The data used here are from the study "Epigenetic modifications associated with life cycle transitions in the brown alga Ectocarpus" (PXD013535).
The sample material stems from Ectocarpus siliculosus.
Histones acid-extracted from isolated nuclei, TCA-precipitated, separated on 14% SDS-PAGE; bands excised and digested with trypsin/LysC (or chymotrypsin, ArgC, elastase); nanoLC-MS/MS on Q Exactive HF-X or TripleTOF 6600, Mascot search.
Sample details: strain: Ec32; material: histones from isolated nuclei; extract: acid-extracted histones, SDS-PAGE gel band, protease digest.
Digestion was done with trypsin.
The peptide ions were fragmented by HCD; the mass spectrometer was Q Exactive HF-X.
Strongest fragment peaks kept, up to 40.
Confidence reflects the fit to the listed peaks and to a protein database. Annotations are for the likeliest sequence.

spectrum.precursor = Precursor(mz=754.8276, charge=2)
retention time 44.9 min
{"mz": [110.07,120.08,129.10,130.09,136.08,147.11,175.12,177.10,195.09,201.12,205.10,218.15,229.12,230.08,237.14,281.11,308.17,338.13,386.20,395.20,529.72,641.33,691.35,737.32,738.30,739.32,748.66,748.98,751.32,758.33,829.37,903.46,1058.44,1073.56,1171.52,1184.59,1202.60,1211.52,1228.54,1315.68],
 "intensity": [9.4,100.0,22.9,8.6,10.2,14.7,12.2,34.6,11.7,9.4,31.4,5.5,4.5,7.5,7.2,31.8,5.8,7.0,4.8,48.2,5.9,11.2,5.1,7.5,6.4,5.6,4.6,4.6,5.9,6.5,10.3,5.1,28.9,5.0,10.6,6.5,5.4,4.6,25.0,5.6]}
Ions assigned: 120.08 [imm(F)]; 177.10 [internal-GF-CO]; 201.12 [internal-DL-CO]; 205.10 [internal-GF]; 229.12 [internal-DL]; 230.08 [internal-GGD]; 281.11 [y2]; 338.13 [y3]; 386.20 [b3]; 529.72 [b10++]; 751.32 [y8]; 758.33 [b6]; 829.37 [b7]; 1058.44 [b10]; 1171.52 [b11]; 1211.52 [b12-NH3]; 1228.54 [b12]
Candidates:
1. KQEENEAGGDLGFD (0.90)
Formula: C62H93N17O27
Calculated mass: 1507.6427 Da
Precursor mass error: -1.3 ppm
Bond coverage: 6 of 13
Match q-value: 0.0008
Protein's organism: Ectocarpus siliculosus